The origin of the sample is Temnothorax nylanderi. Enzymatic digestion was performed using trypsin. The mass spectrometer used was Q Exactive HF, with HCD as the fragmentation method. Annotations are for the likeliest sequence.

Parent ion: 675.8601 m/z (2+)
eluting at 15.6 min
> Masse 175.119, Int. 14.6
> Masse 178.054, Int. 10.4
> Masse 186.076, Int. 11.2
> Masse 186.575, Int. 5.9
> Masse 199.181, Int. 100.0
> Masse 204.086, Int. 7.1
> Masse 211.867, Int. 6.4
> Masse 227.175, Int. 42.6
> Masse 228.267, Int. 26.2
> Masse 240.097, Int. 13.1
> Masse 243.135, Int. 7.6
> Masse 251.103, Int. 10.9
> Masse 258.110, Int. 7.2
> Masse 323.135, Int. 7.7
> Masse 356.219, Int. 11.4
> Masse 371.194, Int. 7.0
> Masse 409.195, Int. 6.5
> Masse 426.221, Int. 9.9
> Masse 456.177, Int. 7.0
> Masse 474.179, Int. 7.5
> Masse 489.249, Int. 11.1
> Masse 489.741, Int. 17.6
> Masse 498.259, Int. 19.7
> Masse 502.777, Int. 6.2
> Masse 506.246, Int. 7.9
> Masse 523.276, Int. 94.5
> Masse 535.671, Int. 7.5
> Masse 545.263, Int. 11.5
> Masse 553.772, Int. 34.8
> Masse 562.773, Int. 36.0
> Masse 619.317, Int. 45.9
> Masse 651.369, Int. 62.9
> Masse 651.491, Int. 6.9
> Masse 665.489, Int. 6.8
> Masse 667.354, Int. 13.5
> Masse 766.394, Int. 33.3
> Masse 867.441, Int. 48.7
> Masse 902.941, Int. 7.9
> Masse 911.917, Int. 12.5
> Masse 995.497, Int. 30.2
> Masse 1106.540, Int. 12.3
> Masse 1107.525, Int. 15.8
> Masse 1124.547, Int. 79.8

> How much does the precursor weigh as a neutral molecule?
The value is 1349.706 Da, the product of (m/z − 1.00728) and 2.

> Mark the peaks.
y1 +R = 175.119 | y3 +HN = 426.221 | y4 +P = 523.276 | y5 +K = 651.369 | y6 +D = 766.394 | y7 +T = 867.441 | y8 +Q = 995.497 | y8++ = 498.259 | y9 +E = 1124.547 | y9++ = 562.773 | y10++ +I = 619.317 | b2 +II = 227.175 | b3 +E = 356.219 | y3-NH3 = 409.195 | y4-NH3 = 506.246 | y8-H2O++ = 489.249 | y8-NH3++ = 489.741 | y9-H2O = 1106.540 | y9-NH3 = 1107.525 | y9-H2O++ = 553.772 | a2 = 199.181 | p-NH3++ = 667.354 | internal EQ-H2O = 240.097 | internal IE = 243.135 | internal EQ = 258.110 | internal IEQ = 371.194

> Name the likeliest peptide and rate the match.
IIEQTDKPHNR
Confidence: 0.99

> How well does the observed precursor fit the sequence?
Compared with the calculated m/z (675.8599), the error amounts to +0.4 ppm.

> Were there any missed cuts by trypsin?
No, none.